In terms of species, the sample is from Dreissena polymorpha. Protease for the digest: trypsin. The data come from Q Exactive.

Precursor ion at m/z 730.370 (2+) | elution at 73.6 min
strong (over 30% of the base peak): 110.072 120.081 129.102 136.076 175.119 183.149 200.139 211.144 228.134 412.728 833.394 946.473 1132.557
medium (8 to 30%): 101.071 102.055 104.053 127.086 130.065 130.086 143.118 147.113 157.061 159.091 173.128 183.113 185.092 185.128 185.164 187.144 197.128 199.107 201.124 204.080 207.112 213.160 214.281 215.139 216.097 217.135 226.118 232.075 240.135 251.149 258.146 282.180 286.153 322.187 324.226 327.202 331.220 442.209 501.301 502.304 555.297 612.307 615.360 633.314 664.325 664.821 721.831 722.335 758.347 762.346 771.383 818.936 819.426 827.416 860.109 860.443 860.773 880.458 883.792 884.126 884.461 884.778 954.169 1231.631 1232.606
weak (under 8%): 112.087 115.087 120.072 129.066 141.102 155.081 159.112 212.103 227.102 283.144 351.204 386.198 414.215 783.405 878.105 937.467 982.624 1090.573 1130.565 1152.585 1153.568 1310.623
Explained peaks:
y1: 175.119
y5: 633.314
y7: 833.394
y8: 946.473
y9: 1132.557
y10: 1231.631
b2: 228.134
b3: 327.202
y2-17: 286.153
a2: 200.139
imm(Q): 101.071
imm(E): 102.055
imm(R-17): 112.087
imm(W): 159.091
Rank 1: NIVWIAEC[Carbamidomethyl]VAQR as its M+1 isotope - 85%
Monoisotopic mass: 1457.7449 Da | Matched intensity: 25% | Protein: V-type proton ATPase subunit (DPMN_193103, A0A9D4B7X2) | Protein positions: 328-339